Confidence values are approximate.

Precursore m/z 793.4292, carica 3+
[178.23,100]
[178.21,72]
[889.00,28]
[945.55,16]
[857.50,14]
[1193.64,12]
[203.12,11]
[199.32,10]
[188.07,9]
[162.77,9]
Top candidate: VMEELPLM[Oxidation]LLSEFSLVDKLR (prob. 60%)
Observed mass: 2377.266 Da
Annotated peaks:
[178.23,100] unknown
[178.21,72] unknown
[889.00,28] y15^2+
[945.55,16] y16^2+
[857.50,14] unknown
[1193.64,12] y10
[203.12,11] a2
[199.32,10] unknown
[188.07,9] unknown
[162.77,9] unknown

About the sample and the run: The sample was taken from Homo sapiens. Proteins were digested with trypsin. The mass spectrometer used was Orbitrap Fusion Lumos, with HCD as the fragmentation method.